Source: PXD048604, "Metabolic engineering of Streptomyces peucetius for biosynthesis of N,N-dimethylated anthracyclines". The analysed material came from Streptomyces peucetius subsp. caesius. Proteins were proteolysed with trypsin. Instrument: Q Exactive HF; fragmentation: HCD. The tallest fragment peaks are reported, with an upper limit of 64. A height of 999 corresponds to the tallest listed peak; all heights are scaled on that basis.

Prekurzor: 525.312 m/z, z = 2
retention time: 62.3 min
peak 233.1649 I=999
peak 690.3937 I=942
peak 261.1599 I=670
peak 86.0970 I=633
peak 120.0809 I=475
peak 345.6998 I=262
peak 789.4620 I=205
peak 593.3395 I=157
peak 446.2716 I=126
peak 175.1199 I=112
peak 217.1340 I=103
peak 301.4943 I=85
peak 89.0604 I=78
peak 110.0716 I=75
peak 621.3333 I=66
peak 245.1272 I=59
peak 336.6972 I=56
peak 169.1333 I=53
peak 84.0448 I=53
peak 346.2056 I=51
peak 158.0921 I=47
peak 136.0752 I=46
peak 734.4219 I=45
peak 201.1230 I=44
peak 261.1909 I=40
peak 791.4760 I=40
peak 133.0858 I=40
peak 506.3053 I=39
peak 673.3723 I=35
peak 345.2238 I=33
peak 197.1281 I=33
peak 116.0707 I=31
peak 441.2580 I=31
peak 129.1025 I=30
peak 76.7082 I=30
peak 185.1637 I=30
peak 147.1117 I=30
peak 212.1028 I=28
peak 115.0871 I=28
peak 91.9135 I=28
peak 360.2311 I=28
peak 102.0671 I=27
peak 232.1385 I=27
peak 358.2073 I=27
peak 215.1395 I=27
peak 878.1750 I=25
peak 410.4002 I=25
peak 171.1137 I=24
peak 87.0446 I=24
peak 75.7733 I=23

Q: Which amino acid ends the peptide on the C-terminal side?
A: R, arginine.

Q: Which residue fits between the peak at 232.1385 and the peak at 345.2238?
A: The gap amounts to 113.0853; the matching residue is leucine or isoleucine (L/I) at residue mass 113.0841.

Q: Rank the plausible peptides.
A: FIVPFTLGR - 99%

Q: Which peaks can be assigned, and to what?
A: [(233.1649, "a2"), (690.3937, "y6"), (261.1599, "b2"), (86.0970, "immonium L/I"), (120.0809, "immonium F"), (345.6998, "y6(2+)"), (789.4620, "y7"), (593.3395, "y5"), (446.2716, "y4"), (175.1199, "y1"), (217.1340, "internal PF-CO"), (245.1272, "internal PF"), (336.6972, "y6-H2O(2+)"), (169.1333, "internal VP-CO"), (158.0921, "y1-NH3"), (673.3723, "y6-NH3"), (345.2238, "y3"), (197.1281, "internal VP"), (360.2311, "b3"), (232.1385, "y2"), (215.1395, "internal TL"), (171.1137, "internal LG")]

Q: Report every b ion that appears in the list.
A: b2 and b3.

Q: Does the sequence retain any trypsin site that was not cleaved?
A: None present.

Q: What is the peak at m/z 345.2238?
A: The peak at m/z 345.2238 is the ion y3, which here means the last 3 residues (LGR), charge 1+.

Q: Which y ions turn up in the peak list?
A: y1, y2, y3, y4, y5, y6 and y7.